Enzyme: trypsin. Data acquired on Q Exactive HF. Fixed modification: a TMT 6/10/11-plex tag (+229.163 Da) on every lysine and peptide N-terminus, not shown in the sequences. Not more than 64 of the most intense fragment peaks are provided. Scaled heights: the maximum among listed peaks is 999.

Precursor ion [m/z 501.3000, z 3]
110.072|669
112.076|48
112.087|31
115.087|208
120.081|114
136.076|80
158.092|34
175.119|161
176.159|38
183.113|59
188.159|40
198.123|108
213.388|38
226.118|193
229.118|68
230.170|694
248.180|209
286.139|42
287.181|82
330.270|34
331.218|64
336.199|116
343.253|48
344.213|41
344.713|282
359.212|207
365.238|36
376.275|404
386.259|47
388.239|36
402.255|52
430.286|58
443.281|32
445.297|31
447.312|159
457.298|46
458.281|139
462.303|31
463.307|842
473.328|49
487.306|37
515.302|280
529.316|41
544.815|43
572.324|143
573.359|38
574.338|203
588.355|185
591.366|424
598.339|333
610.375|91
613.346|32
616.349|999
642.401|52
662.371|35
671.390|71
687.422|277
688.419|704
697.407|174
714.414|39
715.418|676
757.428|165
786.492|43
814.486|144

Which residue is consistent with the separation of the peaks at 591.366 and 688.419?
The step is 97.053; proline (P) has residue mass 97.053 and matches it.

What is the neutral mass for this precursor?
1500.878 Da [(m/z − 1.00728) × 3].

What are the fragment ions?
  376.275 y1 +K
  463.307 y2 +S
  591.366 y3 +Q
  688.419 y4 +P
  344.713 y4++
  359.212 b1 +E
  458.281 b2 +V
  515.302 b3 +G
  616.349 b4 +T
  715.418 b5 +V
  814.486 b6 +V
  445.297 y2-H2O
  573.359 y3-H2O
  574.338 y3-NH3
  287.181 y3-H2O++
  671.390 y4-NH3
  336.199 y4-NH3++
  598.339 b4-H2O
  697.407 b5-H2O
  331.218 a1
  430.286 a2
  487.306 a3
  588.355 a4
  687.422 a5
  786.492 a6
  198.123 PQ-CO internal
  226.118 PQ internal
  230.170 tag ion

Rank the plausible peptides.
EVGTVVPQSK
Assignment confidence: confident

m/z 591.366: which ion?
That's y3 at m/z 591.366, in other words the last 3 residues (QSK), charge 1+.

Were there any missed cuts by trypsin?
Missed cleavages: none.

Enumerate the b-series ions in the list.
b1, b2, b3, b4, b5 and b6.